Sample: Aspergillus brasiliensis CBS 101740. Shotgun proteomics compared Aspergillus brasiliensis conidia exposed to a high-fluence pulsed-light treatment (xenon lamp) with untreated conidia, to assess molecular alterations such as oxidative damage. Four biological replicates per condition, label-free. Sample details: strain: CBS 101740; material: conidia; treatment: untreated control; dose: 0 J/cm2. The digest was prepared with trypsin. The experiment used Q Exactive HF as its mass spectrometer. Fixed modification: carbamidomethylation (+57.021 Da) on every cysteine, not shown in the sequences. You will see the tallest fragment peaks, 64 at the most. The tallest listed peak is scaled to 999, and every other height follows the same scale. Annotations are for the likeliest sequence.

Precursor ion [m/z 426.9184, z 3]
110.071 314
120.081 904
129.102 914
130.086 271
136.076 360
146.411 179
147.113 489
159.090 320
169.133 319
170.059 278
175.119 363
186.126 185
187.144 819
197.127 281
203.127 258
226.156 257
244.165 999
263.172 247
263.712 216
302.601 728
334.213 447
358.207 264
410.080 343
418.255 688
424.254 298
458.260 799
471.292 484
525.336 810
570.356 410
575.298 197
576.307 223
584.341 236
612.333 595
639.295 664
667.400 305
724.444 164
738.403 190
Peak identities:
147.113,y1
244.165,y2
358.207,y3
471.292,y4
570.356,y5
334.213,y6 2+
724.444,y7
458.260,b4
612.333,b6
129.102,y1-H2O
130.086,y1-NH3
226.156,y2-H2O
584.341,a6
424.254,int. PVLN
Candidates, best first:
1) KSEIPGPVLNPK (very high)
Modifications: none
Formula: C58H99N15O17
Calculated monoisotopic mass: 1277.7343 Da
Explained intensity: 42%
Bond coverage: 8 of 11
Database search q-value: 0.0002
Source protein: RCC1-like domain-containing protein (ASPBRDRAFT_38459, A0A1L9UWJ0)
Location: 107-118
Species: Aspergillus brasiliensis
Observed mass: 1277.733 Da